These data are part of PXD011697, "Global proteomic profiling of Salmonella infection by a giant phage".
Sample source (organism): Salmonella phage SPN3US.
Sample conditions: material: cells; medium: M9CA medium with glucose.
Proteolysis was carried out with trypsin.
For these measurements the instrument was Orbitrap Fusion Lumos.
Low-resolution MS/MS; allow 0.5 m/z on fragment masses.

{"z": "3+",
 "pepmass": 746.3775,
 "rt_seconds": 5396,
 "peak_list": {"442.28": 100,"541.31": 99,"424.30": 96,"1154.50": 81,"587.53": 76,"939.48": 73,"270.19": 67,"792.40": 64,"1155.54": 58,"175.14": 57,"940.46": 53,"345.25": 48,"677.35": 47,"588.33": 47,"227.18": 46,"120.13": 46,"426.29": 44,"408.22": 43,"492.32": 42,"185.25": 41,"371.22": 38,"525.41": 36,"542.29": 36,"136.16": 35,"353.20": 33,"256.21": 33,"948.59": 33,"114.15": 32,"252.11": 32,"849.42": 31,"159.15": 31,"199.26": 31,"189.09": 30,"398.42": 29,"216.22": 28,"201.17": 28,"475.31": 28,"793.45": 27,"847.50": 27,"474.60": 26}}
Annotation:
* 175.14 = y1
* 345.25 = y3
* 492.32 = y4
* 677.35 = y6
* 792.40 = y7
* 939.48 = y8
* 1154.50 = y10
* 849.42 = y16^2
* 270.19 = b2
* 371.22 = b3
* 442.28 = b4
* 541.31 = b5
* 475.31 = y4-NH3
* 252.11 = b2-H2O
* 353.20 = b3-H2O
* 114.15 = a1
* 120.13 = immonium F
* 793.45 = y7 iso1
* 940.46 = y8 iso1
* 1155.54 = y10 iso1
Match: (ac)-VQTAVPGTSTVSQFDNAFGIR
Posterior probability: 0.90
Chemical formula: C98H153N27O33 | Calculated mass: 2236.1124 Da | Intensity explained: 57% | Cleavages seen: 11 of 20 | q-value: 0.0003 | Protein match: Uncharacterized protein (SPN3US_0022, G5DEB5) | Residues whose order the peaks leave open: V1-Q2, P6-V11, S12-Q13, N16-A17, G19-I20